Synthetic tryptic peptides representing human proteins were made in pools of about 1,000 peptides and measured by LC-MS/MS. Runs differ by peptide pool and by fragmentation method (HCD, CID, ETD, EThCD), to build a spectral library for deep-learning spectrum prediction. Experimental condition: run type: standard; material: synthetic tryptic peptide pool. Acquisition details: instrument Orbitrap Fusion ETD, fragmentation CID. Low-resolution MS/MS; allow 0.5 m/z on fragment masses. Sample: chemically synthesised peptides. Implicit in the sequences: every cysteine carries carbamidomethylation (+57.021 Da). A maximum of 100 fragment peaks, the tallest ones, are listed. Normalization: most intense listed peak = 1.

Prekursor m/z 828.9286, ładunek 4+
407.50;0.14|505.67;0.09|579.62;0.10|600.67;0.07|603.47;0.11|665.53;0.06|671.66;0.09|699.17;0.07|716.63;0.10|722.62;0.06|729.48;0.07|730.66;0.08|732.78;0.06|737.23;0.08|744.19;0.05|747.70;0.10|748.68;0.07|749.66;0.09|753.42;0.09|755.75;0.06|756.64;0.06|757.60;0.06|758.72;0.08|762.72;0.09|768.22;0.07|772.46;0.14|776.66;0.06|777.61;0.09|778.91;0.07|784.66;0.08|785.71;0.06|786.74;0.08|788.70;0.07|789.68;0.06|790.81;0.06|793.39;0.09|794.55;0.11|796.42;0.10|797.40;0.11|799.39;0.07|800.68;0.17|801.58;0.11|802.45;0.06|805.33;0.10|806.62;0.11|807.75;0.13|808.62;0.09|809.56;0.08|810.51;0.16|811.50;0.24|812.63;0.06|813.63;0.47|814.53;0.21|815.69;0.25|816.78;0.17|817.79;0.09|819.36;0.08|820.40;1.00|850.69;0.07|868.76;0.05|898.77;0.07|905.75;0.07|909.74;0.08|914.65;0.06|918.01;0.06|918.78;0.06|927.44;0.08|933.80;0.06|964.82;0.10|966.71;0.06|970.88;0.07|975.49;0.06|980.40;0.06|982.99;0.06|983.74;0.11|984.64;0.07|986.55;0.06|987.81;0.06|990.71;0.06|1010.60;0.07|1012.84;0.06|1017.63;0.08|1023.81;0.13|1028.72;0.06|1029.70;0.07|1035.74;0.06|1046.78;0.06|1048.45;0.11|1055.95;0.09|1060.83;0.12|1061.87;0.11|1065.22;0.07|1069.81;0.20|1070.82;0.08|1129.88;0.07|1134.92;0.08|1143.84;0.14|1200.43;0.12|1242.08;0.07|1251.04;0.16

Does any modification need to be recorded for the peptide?
Negative.

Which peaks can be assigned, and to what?
603.47 -> y5; 716.63 -> y6; 813.63 -> y7; 407.50 -> y7++; 914.65 -> y8; 1028.72 -> y9; 805.33 -> b14++; 983.74 -> b17++; 1069.81 -> b19++; 1200.43 -> b21++; 800.68 -> b21+++; 1251.04 -> b22++; 1010.60 -> y9-H2O; 814.53 -> y7 isotope

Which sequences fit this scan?
QVLSDLQRDLDSHTLIMGDFNTPLSILDR [0.99]